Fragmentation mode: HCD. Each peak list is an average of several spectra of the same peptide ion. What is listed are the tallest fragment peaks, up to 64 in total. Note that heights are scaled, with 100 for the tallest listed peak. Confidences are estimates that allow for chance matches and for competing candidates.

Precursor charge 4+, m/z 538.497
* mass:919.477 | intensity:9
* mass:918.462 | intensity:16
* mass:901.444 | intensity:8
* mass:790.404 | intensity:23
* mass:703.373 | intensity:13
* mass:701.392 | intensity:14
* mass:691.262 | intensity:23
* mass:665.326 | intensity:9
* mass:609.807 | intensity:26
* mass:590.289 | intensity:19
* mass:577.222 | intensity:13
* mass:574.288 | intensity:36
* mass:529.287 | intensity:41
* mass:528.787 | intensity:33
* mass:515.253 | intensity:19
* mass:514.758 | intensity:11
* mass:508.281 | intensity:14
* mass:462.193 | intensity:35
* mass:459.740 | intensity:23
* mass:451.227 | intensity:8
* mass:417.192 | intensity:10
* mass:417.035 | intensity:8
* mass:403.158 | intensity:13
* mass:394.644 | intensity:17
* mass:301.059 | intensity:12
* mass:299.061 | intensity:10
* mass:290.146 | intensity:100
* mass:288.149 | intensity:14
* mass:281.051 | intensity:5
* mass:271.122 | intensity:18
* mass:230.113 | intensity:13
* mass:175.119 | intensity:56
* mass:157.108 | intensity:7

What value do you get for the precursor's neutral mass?
The calculation (m/z − 1.00728) × 4 returns 2149.959 Da.

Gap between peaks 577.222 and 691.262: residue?
The gap amounts to 114.040; the matching residue is asparagine (N) at residue mass 114.043.

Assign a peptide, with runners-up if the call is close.
1. MREC[Carbamidomethyl]NNQATQQSLKGDDR: firm

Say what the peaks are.
157.108 -> y1-H2O; 175.119 -> y1; 230.113 -> internal TQ; 271.122 -> b2-NH3; 288.149 -> b2; 290.146 -> y2; 394.644 -> b6-NH3++; 403.158 -> b6++; 417.192 -> b3; 451.227 -> y8-NH3++; 459.740 -> y8++; 462.193 -> y4; 514.758 -> y9-H2O++; 515.253 -> y9-NH3++; 574.288 -> y10++; 577.222 -> b4; 590.289 -> y5; 609.807 -> y11++; 665.326 -> y12-NH3++; 691.262 -> b5; 703.373 -> y6; 790.404 -> y7; 901.444 -> y8-NH3; 918.462 -> y8; 919.477 -> y8 13C

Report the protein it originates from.
Phosphate starvation-inducible protein PsiF (psiF, P0AFM4), residues 77 to 94.